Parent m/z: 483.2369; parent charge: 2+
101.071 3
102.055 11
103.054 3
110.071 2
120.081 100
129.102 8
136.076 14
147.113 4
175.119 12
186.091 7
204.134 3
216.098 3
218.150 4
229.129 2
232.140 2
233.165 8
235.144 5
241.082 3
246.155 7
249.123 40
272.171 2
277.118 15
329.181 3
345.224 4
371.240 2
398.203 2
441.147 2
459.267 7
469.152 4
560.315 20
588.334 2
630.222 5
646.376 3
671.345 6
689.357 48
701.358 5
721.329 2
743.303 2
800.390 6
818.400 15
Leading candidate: FEETNVAR (near certain)
Molecular formula: C41H64N12O15
Calculated monoisotopic mass: 964.4614 Da
Backbone bonds with an ion: 7 of 7
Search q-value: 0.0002
Order not shown by the fragments: none
Fragment assignments:
101.071 3 ?
102.055 11 E immonium
103.054 3 ?
110.071 2 ?
120.081 100 F immonium
129.102 8 ?
136.076 14 ?
147.113 4 ?
175.119 12 y1
186.091 7 ?
204.134 3 ?
216.098 3 internal TN
218.150 4 ?
229.129 2 y2-NH3
232.140 2 ?
233.165 8 ?
235.144 5 ?
241.082 3 ?
246.155 7 y2
249.123 40 a2
272.171 2 ?
277.118 15 b2
329.181 3 ?
345.224 4 y3
371.240 2 ?
398.203 2 ?
441.147 2 ?
459.267 7 y4
469.152 4 ?
560.315 20 y5
588.334 2 ?
630.222 5 ?
646.376 3 ?
671.345 6 y6-H2O
689.357 48 y6
701.358 5 ?
721.329 2 ?
743.303 2 ?
800.390 6 y7-H2O
818.400 15 y7

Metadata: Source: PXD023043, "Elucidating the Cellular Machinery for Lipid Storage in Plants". The sample under study is from Nicotiana benthamiana. Sample conditions: material: leaf GFP affinity capture eluate; extract: GFP-Trap pull-down, in-gel trypsin digest. Protease: trypsin. The instrument in this experiment was Q Exactive.